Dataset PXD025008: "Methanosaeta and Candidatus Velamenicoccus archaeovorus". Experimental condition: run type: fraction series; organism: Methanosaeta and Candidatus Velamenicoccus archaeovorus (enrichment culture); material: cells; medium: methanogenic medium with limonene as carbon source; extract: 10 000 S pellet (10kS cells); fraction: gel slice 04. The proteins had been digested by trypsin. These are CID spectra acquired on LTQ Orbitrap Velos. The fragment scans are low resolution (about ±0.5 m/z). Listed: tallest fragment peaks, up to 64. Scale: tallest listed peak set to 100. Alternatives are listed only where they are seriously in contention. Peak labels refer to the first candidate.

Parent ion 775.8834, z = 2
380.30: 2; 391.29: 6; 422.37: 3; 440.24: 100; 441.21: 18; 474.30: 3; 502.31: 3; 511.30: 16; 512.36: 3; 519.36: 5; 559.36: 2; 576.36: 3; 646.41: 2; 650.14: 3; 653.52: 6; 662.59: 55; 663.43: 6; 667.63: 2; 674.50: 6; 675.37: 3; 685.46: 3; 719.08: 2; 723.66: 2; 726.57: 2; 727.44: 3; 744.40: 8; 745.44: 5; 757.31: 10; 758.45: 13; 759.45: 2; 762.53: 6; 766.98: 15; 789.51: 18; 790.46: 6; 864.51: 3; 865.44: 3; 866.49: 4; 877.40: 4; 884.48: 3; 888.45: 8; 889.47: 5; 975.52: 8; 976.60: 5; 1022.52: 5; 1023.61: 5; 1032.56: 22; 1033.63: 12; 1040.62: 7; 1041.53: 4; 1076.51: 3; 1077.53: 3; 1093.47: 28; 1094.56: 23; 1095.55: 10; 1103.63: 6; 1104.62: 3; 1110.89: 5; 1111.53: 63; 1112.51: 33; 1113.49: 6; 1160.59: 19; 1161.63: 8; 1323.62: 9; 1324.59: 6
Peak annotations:
ion	m/z
y4	440.24
y5	511.30
y6	674.50
y7	789.51
y8	888.45
y9	975.52
y10	1032.56
y11	1103.63
y12	1160.59
y13	1323.62
y13²⁺	662.59
b3	391.29
b5	519.36
b6	576.36
b8	762.53
b9	877.40
b10	1040.62
b11	1111.53
y4-H2O	422.37
b5-NH3	502.31
b6-NH3	559.36
b7-NH3	646.41
b8-H2O	744.40
b10-H2O	1022.52
b11-H2O	1093.47
precursor-H2O²⁺	766.98
y4 iso1	441.21
y5 iso1	512.36
y6 iso1	675.37
y7 iso1	790.46
y8 iso1	889.47
y9 iso1	976.60
y10 iso1	1033.63
b10 iso1	1041.53
b11-H2O iso1	1094.56
y11 iso1	1104.62
b11 iso1	1112.51
y12 iso1	1161.63
y13 iso1	1324.59
Ranking:
1) NIYGAGSVDYAPPAR (99%)
Mods: none | Calculated mass: 1549.7525 Da | Mass error: -0.2 ppm | Cleavages seen: 10 of 14 | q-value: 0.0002 | Neutral mass: 1549.752 Da | Order not fixed by the main ion series: N1-I2, P12-R15